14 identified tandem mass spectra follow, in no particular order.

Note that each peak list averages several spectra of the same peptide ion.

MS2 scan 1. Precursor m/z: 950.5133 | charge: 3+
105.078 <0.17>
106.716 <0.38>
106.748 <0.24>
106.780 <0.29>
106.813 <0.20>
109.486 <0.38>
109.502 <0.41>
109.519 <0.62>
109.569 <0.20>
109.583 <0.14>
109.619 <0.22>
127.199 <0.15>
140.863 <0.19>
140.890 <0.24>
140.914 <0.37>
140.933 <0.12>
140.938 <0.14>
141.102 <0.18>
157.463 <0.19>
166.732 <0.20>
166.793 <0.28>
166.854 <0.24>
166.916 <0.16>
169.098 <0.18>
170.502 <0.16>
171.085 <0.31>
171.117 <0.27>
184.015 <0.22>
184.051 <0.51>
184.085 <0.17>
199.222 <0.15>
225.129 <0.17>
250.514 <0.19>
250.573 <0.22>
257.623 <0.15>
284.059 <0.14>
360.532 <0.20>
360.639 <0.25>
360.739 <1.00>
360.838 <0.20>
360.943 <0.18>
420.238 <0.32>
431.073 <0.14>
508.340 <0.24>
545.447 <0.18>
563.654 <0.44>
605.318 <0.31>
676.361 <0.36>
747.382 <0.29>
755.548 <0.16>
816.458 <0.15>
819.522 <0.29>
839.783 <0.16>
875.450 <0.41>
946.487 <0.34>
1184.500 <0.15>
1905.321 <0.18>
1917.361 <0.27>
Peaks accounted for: [(420.238, "b1+"), (508.340, "y2+"), (605.318, "b4+"), (676.361, "b5+"), (819.522, "y5+"), (875.450, "b7+"), (946.487, "b8+")]
First choice: [iTRAQ8plex]-DGGAAAQAPTPAIGDSAQFPTLGK[iTRAQ8plex]
Assignment confidence: 90%
Modified residues: an iTRAQ 8-plex tag on the N-terminus and an iTRAQ 8-plex tag on K24
Molecular formula: C111[13C]14H201N33[15N]2O40
Matched intensity: 15%

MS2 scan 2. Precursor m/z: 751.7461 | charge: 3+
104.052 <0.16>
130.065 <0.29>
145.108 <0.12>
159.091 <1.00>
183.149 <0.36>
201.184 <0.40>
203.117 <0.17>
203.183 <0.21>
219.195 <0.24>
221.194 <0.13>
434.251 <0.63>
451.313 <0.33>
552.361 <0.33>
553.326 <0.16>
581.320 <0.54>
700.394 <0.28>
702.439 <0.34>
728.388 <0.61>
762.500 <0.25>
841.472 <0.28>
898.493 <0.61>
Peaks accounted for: [(104.052, "immonium M"), (159.091, "immonium W"), (434.251, "b1+"), (451.313, "y1+"), (552.361, "y2+"), (553.326, "a2+"), (581.320, "b2+"), (700.394, "a3+"), (728.388, "b3+"), (762.500, "y4+"), (841.472, "b4+"), (898.493, "b5+")]
First choice: [iTRAQ8plex]-EFFLGWFMEPLTK[iTRAQ8plex]
Assignment confidence: 99%
Modified residues: an iTRAQ 8-plex tag on the N-terminus and an iTRAQ 8-plex tag on K13
Molecular formula: C96[13C]14H161N21[15N]2O25S
Matched intensity: 70%

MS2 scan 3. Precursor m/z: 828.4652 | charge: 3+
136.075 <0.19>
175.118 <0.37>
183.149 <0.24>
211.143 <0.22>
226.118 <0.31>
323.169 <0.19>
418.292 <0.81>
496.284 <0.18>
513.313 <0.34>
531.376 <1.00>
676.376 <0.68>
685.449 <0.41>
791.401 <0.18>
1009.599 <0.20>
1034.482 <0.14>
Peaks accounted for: [(136.075, "immonium Y"), (175.118, "y1+"), (183.149, "int(LP-CO)"), (211.143, "int(LP)"), (226.118, "int(PQ)"), (323.169, "int(PGPA)"), (418.292, "b1+"), (496.284, "y4-NH3+"), (513.313, "y4+"), (531.376, "b2+"), (676.376, "y5+"), (685.449, "b4+"), (791.401, "y6+"), (1009.599, "b8-H2O+"), (1034.482, "y8+")]
First choice: [iTRAQ8plex]-LLPGPASSPLLVQDDYPQIR
Assignment confidence: 90%
Modified residues: an iTRAQ 8-plex tag on the N-terminus
Molecular formula: C106[13C]7H183N28[15N]O33
Matched intensity: 100%

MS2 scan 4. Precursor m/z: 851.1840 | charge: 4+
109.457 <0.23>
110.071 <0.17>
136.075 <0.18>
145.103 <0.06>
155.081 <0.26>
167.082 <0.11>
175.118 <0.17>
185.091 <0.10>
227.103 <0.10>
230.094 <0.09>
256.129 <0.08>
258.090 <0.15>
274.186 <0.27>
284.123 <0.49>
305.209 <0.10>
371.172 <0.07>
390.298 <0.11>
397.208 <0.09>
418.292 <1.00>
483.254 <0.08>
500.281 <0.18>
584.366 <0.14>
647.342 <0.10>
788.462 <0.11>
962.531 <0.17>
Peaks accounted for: [(110.071, "immonium H"), (136.075, "immonium Y"), (155.081, "int(PG)"), (167.082, "int(PS-H2O)"), (175.118, "y1+"), (185.091, "int(PS)"), (227.103, "int(PE)"), (230.094, "int(PC[Carbamidomethyl]-CO)"), (258.090, "int(PC[Carbamidomethyl])"), (274.186, "y2+"), (284.123, "int(PGE)"), (305.209, "intact tag"), (371.172, "int(PC[Carbamidomethyl]L)"), (390.298, "a1+"), (397.208, "int(LPGE)"), (418.292, "b1+"), (483.254, "y4-NH3+"), (500.281, "y4+"), (788.462, "b4+"), (962.531, "y8+")]
First choice: [iTRAQ8plex]-LPC[Carbamidomethyl]LPGELPSYNDWENHLTTIFPEVR
Assignment confidence: 90%
Modified residues: an iTRAQ 8-plex tag on the N-terminus and carbamidomethylation on C3
Molecular formula: C148[13C]7H233N38[15N]O45S
Matched intensity: 87%

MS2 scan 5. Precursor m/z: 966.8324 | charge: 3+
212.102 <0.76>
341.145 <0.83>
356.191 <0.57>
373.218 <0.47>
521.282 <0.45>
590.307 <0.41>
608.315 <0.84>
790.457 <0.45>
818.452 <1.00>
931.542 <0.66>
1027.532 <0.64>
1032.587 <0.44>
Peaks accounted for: [(212.102, "int(PN)"), (341.145, "int(PNE)"), (356.191, "y3-NH3+"), (373.218, "y3+"), (521.282, "b2+"), (590.307, "b3-H2O+"), (608.315, "b3+"), (790.457, "a5+"), (818.452, "b5+"), (931.542, "b6+"), (1027.532, "y9+"), (1032.587, "b7+")]
First choice: [iTRAQ8plex]-SESPIITPNELAEADGFVFGFPTR
Assignment confidence: 90%
Modified residues: an iTRAQ 8-plex tag on the N-terminus
Molecular formula: C125[13C]7H200N31[15N]O41
Matched intensity: 100%

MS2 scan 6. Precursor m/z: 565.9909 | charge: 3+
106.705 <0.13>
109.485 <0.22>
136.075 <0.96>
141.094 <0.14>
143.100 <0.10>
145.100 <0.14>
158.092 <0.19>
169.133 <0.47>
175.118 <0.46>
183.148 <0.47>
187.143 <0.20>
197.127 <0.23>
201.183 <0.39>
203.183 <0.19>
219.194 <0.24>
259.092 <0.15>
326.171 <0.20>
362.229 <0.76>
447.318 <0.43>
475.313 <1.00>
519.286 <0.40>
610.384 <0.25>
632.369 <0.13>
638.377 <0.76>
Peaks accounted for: [(136.075, "immonium Y"), (158.092, "y1-NH3+"), (169.133, "int(PV-CO)"), (175.118, "y1+"), (197.127, "int(PV)"), (326.171, "int(PVE)"), (362.229, "b1+"), (447.318, "a2+"), (475.313, "b2+"), (519.286, "y5+"), (610.384, "a3+"), (632.369, "y6+"), (638.377, "b3+")]
First choice: [iTRAQ8plex]-GLYPVETISTVGR
Assignment confidence: 99%
Modified residues: an iTRAQ 8-plex tag on the N-terminus
Molecular formula: C69[13C]7H126N19[15N]O23
Matched intensity: 73%

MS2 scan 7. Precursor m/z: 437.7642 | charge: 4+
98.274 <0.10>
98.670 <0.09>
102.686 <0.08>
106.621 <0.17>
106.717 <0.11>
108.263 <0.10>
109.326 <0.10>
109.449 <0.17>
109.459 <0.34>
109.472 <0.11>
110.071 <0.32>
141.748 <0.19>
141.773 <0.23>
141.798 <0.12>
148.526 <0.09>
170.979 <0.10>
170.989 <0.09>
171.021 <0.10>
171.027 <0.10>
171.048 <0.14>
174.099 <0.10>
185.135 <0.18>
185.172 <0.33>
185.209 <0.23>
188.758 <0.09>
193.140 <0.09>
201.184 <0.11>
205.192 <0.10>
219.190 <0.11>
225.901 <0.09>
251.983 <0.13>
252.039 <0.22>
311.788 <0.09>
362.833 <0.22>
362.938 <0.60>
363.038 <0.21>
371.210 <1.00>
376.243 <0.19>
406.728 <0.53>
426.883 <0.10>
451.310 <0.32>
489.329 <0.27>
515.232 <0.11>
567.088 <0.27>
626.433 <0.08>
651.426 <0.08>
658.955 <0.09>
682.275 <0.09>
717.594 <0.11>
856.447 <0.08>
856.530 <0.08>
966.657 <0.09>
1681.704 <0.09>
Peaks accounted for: [(110.071, "immonium H"), (371.210, "b4++"), (376.243, "b1+"), (406.728, "b5++"), (451.310, "y1+"), (489.329, "b2+")]
First choice: [iTRAQ8plex]-ALHDALC[Carbamidomethyl]IVK[iTRAQ8plex]
Assignment confidence: 99%
Modified residues: an iTRAQ 8-plex tag on the N-terminus, carbamidomethylation on C7 and an iTRAQ 8-plex tag on K10
Molecular formula: C64[13C]14H134N20[15N]2O20S
Matched intensity: 28%

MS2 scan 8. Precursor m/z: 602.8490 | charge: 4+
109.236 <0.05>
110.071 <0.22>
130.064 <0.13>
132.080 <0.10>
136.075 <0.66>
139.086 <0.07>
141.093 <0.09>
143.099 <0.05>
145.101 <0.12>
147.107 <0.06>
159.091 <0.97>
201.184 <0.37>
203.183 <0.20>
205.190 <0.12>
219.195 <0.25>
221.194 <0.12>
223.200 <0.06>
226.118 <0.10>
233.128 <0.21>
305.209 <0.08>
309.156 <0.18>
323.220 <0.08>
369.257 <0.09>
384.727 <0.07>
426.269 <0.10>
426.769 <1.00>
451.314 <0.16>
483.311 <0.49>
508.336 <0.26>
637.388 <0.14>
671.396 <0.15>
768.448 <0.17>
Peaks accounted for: [(136.075, "immonium Y"), (159.091, "immonium W"), (226.118, "int(PQ)"), (305.209, "intact tag"), (369.257, "b1++"), (384.727, "y4++"), (426.769, "b2++"), (451.314, "y1+"), (483.311, "b3++"), (508.336, "y2+"), (637.388, "b6-H2O++"), (671.396, "y3+"), (768.448, "y4+")]
First choice: [iTRAQ8plex]-K[iTRAQ8plex]DLPQTYWPYGK[iTRAQ8plex]
Assignment confidence: 99%
Modified residues: an iTRAQ 8-plex tag on the N-terminus, an iTRAQ 8-plex tag on K1 and an iTRAQ 8-plex tag on K12
Molecular formula: C93[13C]21H174N25[15N]3O28
Matched intensity: 63%

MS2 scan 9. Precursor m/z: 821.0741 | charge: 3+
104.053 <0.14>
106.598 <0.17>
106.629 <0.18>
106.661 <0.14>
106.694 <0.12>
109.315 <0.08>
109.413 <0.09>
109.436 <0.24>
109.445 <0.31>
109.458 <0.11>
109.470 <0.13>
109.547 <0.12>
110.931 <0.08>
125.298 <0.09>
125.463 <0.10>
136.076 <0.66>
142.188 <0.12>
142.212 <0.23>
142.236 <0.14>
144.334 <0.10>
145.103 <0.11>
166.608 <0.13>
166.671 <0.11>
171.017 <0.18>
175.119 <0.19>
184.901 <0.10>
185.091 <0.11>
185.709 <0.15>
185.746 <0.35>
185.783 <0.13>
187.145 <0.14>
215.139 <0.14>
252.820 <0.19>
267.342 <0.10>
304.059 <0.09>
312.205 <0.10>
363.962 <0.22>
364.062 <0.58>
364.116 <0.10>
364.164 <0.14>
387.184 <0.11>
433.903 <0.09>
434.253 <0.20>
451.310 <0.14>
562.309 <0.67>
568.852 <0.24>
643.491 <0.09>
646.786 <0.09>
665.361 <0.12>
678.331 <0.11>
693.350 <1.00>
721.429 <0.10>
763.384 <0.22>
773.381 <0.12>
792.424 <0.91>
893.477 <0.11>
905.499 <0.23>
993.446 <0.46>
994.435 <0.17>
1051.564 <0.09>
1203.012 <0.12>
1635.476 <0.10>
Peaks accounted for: [(104.053, "immonium M"), (136.076, "immonium Y"), (175.119, "y1+"), (434.253, "b1+"), (562.309, "b3+"), (646.786, "y12++"), (665.361, "a4+"), (678.331, "y6+"), (693.350, "b4+"), (792.424, "b5+"), (905.499, "b6+"), (993.446, "y9+"), (994.435, "y9+ M+1")]
First choice: [iTRAQ8plex]-EGAMVIYTLADPSMAEATMR
Assignment confidence: 90%
Modified residues: an iTRAQ 8-plex tag on the N-terminus
Molecular formula: C98[13C]7H173N26[15N]O34S3
Matched intensity: 41%

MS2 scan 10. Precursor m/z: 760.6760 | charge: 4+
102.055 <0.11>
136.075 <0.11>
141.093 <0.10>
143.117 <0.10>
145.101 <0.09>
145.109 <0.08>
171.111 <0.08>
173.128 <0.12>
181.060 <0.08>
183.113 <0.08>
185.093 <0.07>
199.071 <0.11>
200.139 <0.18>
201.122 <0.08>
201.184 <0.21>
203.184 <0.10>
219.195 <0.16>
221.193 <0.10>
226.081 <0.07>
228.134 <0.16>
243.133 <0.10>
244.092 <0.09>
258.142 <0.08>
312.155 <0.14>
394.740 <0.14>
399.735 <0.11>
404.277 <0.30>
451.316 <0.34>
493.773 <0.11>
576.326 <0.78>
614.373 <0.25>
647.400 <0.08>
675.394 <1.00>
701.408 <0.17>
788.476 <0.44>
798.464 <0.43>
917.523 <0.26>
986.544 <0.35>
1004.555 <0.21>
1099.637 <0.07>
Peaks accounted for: [(102.055, "immonium E"), (136.075, "immonium Y"), (143.117, "int(GL-CO)"), (171.111, "int(GL)"), (173.128, "int(SI-CO)"), (183.113, "int(SI-H2O)"), (185.093, "int(PS)"), (200.139, "int(QV-CO)"), (201.122, "int(SI)"), (226.081, "int(EN-H2O)"), (228.134, "int(QV)"), (243.133, "int(IE)"), (244.092, "int(EN)"), (258.142, "int(SGL)"), (399.735, "y4++"), (404.277, "b1+"), (451.316, "y1+"), (576.326, "b3+"), (614.373, "y2+"), (647.400, "a4+"), (675.394, "b4+"), (701.408, "y3+"), (788.476, "b5+"), (798.464, "y4+"), (917.523, "b6+"), (986.544, "b7-H2O+"), (1004.555, "b7+")]
First choice: [iTRAQ8plex]-VGDVIESIQVVSGLENLANPSYK[iTRAQ8plex]
Assignment confidence: 90%
Modified residues: an iTRAQ 8-plex tag on the N-terminus and an iTRAQ 8-plex tag on K23
Molecular formula: C121[13C]14H223N33[15N]2O43
Matched intensity: 80%

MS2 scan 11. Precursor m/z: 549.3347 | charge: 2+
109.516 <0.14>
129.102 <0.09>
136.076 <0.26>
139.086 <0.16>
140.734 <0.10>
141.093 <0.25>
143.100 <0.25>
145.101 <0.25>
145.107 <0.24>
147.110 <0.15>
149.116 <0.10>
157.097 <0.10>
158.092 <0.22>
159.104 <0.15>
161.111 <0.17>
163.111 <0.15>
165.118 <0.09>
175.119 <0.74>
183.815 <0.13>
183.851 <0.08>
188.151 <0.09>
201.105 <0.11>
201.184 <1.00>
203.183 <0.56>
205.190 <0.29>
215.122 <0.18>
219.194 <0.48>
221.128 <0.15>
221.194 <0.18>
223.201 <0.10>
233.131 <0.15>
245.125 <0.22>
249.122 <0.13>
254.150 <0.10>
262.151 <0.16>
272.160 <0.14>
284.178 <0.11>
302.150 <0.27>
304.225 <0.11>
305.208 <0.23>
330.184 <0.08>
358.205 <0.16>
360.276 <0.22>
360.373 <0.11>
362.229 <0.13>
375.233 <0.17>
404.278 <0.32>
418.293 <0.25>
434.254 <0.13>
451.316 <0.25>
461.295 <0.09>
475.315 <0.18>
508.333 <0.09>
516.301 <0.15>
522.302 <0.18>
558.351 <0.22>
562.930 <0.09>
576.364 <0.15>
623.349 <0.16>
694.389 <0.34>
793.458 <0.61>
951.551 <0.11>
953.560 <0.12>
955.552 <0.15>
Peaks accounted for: [(158.092, "y1-NH3+"), (175.119, "y1+"), (245.125, "y2-NH3+"), (262.151, "y2+"), (305.208, "intact tag"), (358.205, "y3-NH3+"), (375.233, "y3+"), (404.278, "b1+"), (475.315, "b2+"), (522.302, "y4+"), (558.351, "b3-H2O+"), (576.364, "b3+"), (623.349, "y5+"), (694.389, "y6+")]
First choice: [iTRAQ8plex]-VATFLSR
Assignment confidence: 99%
Modified residues: an iTRAQ 8-plex tag on the N-terminus
Molecular formula: C43[13C]7H84N13[15N]O13
Matched intensity: 26%

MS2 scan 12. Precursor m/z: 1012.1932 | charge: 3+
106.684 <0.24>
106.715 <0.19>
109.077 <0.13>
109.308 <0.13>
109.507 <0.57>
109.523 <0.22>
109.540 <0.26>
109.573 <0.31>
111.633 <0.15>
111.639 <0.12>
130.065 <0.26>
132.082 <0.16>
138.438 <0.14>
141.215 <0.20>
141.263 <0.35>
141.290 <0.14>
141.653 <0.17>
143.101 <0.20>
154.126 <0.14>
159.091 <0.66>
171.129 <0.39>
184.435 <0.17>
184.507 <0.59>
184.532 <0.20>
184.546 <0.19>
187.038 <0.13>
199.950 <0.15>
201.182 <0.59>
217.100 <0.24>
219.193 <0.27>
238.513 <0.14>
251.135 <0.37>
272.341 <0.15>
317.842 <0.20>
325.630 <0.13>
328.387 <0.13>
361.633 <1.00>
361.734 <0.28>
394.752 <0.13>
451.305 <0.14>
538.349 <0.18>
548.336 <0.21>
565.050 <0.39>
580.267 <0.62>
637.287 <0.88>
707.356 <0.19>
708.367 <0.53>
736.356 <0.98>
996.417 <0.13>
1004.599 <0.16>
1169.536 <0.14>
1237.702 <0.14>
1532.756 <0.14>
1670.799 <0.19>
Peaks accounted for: [(159.091, "immonium W"), (361.734, "y4++"), (451.305, "y1+"), (538.349, "y2+"), (580.267, "b2+"), (637.287, "b3+"), (708.367, "a4+"), (736.356, "b4+")]
First choice: [iTRAQ8plex]-C[Carbamidomethyl]DGVIGQLTEDWGETLFSALSK[iTRAQ8plex]
Assignment confidence: 90%
Modified residues: an iTRAQ 8-plex tag on the N-terminus, carbamidomethylation on C1 and an iTRAQ 8-plex tag on K22
Molecular formula: C120[13C]14H212N32[15N]2O43S
Matched intensity: 28%

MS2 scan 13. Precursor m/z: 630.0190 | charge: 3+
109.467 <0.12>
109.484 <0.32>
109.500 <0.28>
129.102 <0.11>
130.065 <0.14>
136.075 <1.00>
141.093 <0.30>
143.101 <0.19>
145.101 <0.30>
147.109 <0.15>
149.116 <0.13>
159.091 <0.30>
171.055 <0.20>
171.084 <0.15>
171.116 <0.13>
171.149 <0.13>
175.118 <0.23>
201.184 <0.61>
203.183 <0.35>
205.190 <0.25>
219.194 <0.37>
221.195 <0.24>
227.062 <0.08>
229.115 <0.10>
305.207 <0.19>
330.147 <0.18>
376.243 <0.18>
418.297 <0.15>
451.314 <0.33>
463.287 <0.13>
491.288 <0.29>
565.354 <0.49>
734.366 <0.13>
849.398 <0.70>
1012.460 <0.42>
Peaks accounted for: [(136.075, "immonium Y"), (159.091, "immonium W"), (305.207, "intact tag"), (451.314, "y1+"), (491.288, "b1+"), (565.354, "y2+"), (734.366, "b3+"), (849.398, "b4+"), (1012.460, "b5+")]
First choice: [iTRAQ8plex]-WQDDYLVVNK[iTRAQ8plex]
Assignment confidence: 99%
Modified residues: an iTRAQ 8-plex tag on the N-terminus and an iTRAQ 8-plex tag on K10
Molecular formula: C73[13C]14H134N20[15N]2O24
Matched intensity: 41%

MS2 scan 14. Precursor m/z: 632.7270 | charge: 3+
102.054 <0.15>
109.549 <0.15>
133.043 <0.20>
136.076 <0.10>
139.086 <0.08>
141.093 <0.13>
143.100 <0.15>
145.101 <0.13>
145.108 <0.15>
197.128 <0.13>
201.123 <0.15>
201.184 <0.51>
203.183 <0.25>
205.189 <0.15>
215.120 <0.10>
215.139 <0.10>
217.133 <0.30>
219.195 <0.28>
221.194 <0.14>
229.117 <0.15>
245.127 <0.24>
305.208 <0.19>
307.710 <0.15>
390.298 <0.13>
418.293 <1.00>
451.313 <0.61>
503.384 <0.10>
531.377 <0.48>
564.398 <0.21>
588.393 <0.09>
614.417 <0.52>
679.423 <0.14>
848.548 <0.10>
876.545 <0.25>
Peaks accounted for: [(102.054, "immonium E"), (197.128, "int(IT-H2O)"), (201.123, "int(VE-CO)"), (215.139, "int(IT)"), (217.133, "int(PF-CO)"), (229.117, "int(VE)"), (245.127, "int(PF)"), (305.208, "intact tag"), (390.298, "a1+"), (418.293, "b1+"), (451.313, "y1+"), (503.384, "a2+"), (531.377, "b2+"), (564.398, "y2+"), (614.417, "b3-H2O+"), (679.423, "y3+"), (848.548, "a5+"), (876.545, "b5+")]
First choice: [iTRAQ8plex]-LITPFVELDIK[iTRAQ8plex]
Assignment confidence: 99%
Modified residues: an iTRAQ 8-plex tag on the N-terminus and an iTRAQ 8-plex tag on K11
Molecular formula: C76[13C]14H150N18[15N]2O23
Matched intensity: 64%

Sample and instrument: Species: Arabidopsis thaliana. Fragmentation | HCD.